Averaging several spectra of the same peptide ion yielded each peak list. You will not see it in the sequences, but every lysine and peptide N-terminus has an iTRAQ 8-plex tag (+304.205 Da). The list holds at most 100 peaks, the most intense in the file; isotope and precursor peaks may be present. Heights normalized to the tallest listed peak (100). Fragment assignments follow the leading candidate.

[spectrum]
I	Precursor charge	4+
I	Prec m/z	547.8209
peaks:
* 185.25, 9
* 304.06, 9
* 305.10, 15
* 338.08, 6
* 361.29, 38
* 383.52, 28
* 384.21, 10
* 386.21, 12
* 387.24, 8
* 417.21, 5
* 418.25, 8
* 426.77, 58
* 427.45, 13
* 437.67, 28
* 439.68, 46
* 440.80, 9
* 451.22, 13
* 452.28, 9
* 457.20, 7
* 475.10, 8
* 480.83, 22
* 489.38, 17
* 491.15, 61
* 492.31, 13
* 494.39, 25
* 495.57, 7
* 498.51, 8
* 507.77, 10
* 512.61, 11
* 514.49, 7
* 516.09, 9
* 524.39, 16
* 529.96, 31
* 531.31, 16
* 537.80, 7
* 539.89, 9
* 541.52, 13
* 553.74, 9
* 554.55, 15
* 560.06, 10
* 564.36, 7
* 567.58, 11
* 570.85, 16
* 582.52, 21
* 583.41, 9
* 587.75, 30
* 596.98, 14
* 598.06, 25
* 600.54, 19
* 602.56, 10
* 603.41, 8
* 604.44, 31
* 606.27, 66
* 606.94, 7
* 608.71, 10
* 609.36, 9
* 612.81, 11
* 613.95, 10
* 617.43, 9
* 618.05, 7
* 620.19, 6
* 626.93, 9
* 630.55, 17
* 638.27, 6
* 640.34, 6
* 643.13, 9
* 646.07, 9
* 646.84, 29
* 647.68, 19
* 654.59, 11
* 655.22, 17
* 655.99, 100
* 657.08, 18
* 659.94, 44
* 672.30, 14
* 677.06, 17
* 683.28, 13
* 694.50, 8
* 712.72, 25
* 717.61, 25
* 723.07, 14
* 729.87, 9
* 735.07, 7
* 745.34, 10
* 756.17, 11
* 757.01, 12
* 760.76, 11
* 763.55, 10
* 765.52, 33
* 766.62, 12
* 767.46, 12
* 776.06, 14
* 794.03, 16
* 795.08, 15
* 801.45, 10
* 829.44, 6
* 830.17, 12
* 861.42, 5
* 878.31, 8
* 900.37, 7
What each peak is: 361.29 [y3^2], 418.25 [b1], 426.77 [y4^2], 489.38 [b6^2], 529.96 [y10^3], 531.31 [b2], 602.56 [b3], 604.44 [b8^2], 606.27 [y7^2], 655.99 [y8^2], 659.94 [b9-H2O^2], 712.72 [y9^2], 765.52 [b4], 766.62 [b4 13C], 794.03 [y10^2], 829.44 [y11^2]
Match: LLAYLVETEMNKR, 99%
Chemical formula: C84[13C]14H166N24[15N]2O27S
Intensity explained: 32%
Bond coverage: 9 of 12
Order not shown by the fragments: E7-T8, N11-R13

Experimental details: The origin of the sample is Arabidopsis thaliana. Fragmentation by CID. Expect fragment mass errors of up to 0.5 m/z.